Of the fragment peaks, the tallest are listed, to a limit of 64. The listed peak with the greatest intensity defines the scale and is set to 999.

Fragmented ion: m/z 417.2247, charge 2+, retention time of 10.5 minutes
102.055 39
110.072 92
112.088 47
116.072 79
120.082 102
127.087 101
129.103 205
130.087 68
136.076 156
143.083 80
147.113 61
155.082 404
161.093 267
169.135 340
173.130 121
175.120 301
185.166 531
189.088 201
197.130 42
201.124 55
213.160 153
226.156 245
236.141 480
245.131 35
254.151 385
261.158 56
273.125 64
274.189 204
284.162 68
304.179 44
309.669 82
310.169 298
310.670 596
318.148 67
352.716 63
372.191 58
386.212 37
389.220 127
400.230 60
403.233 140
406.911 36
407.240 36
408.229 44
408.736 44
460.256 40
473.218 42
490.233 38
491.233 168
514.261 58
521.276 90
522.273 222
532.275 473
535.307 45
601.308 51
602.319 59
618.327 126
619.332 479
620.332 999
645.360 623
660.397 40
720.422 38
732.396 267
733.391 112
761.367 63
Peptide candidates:
#1 TSLEEVR: confident, 99%
Modified residues: none; Explained intensity: 25%; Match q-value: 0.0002; Source protein: Glycosyl transferase, family 1 (DEACI_0194, A0A8S0W1M8); Position in protein: 204-210; Species: Acididesulfobacillus acetoxydans; Observed mass: 832.435 Da; Residues whose order the peaks leave open: none
Peak annotations: {"imm(E)": 102.055, "imm(R-NH3)": 112.088, "a2": 161.093, "y1": 175.120, "b2": 189.088, "y2": 274.189, "b3-H2O": 284.162, "y3": 403.233, "y4-H2O": 514.261, "y4": 532.275, "y5": 645.360, "y6": 732.396}

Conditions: The sample was taken from Acididesulfobacillus acetoxydans. The sample: strain: DSM 29876; material: cells; medium: anoxic basal medium with glycerol and yeast extract; time: mid-exponential phase; treatment: sulfate as electron acceptor (20 mM sulfate). For digestion, trypsin was used. Instrument and fragmentation method: Orbitrap Exploris 480, HCD.